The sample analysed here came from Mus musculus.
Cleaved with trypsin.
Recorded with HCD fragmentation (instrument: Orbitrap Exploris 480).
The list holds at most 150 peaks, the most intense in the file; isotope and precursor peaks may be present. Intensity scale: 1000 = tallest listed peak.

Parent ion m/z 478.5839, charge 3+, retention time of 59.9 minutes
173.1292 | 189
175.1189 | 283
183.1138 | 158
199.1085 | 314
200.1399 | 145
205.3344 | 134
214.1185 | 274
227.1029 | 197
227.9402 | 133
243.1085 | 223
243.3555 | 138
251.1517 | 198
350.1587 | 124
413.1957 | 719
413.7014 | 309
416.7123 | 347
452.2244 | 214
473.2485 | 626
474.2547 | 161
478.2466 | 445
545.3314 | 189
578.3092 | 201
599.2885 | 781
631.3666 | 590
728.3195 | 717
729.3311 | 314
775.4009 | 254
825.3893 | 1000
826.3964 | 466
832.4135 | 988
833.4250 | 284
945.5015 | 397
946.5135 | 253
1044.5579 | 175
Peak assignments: y1 at 175.1189, y4 at 545.3314, y6 at 775.4009, y7 at 832.4135, y7^2+ at 416.7123, y8 at 945.5015, y8^2+ at 473.2485, y9 at 1044.5579, y3-NH3^2+ at 200.1399, y10-NH3^2+ at 578.3092
Assignment: FNQVLGDDEKLR (secure, 99%)
Molecular formula: C62H100N18O21
Share of listed intensity explained: 30%
Backbone bonds with an ion: 6 of 11
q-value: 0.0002
Taxon: Mus musculus